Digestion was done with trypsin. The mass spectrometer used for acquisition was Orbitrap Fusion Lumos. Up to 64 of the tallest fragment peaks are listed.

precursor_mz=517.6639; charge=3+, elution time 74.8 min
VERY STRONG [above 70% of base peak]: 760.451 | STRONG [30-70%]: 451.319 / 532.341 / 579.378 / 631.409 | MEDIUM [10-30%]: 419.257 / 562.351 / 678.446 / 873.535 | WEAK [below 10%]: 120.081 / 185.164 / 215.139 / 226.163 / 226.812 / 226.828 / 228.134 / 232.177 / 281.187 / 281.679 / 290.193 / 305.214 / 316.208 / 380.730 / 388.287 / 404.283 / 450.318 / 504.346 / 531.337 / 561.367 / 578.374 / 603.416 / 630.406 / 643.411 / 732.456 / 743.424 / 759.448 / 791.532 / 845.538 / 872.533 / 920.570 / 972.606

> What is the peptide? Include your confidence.
[+304.2071]-NLVELVQK[+304.2071]
Certainty: confident, 99%

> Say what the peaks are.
{"451.319": "y1", "226.163": "y1++", "579.378": "y2", "290.193": "y2++", "678.446": "y3", "791.532": "y4", "920.570": "y5", "419.257": "b1", "532.341": "b2", "631.409": "b3", "760.451": "b4", "873.535": "b5", "972.606": "b6", "561.367": "y2-H2O", "562.351": "y2-NH3", "281.679": "y2-NH3++", "743.424": "b4-NH3", "504.346": "a2", "603.416": "a3", "732.456": "a4", "845.538": "a5", "228.134": "int VQ", "305.214": "whole tag"}

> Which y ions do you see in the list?
y1, y2, y3, y4 and y5.

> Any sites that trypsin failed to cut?
No, none.

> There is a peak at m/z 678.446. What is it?
m/z 678.446 is y3: the last 3 residues (VQK), charge 1+.